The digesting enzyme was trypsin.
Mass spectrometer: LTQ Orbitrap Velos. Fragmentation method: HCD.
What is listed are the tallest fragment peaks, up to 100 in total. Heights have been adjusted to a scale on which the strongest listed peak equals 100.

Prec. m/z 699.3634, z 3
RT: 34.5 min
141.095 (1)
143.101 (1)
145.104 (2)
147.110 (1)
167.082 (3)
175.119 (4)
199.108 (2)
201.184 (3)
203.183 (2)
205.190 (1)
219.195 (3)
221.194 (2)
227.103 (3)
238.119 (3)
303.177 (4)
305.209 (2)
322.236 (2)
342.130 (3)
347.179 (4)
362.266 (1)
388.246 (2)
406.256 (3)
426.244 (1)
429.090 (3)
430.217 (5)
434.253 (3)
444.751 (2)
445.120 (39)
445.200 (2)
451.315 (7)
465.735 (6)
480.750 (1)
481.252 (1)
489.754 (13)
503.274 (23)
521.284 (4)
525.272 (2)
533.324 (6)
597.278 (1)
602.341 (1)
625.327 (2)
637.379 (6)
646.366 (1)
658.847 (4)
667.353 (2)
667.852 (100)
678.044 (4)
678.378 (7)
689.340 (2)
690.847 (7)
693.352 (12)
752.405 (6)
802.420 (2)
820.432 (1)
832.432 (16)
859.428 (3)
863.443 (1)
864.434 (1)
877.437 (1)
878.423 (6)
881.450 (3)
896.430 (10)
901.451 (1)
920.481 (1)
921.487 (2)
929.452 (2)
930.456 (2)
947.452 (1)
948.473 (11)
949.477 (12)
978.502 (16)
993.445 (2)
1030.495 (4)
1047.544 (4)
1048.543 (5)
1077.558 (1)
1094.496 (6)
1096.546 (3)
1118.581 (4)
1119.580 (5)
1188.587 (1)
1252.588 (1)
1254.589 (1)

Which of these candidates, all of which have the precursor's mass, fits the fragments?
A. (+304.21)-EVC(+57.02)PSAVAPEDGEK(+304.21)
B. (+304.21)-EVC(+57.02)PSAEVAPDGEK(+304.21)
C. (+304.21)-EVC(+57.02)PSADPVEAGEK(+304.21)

Option: A; peptide: (+304.21)-EVC(+57.02)PSAVAPEDGEK(+304.21).

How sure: secure, 99%
Peak annotations:
- y6, 978.502
- y6^2+, 489.754
- b6 iso1, 949.477
- b3, 693.352
- b6, 948.473
- y1, 451.315
- y3, 637.379
- y4, 752.405
- b2, 533.324
- b8 iso1, 1119.580
- p^2+, 1048.543
- b7, 1047.544
- b8, 1118.581
- b1, 434.253
- a1, 406.256
- b5-18, 859.428
- y5, 881.450
- int. PED, 342.130
- y7^2+, 525.272
- b6-18, 930.456
- intact tag, 305.209
- b5, 877.437
- y6-18^2+ iso1, 481.252
- y6-18^2+, 480.750
- a6, 920.481
- y5-18, 863.443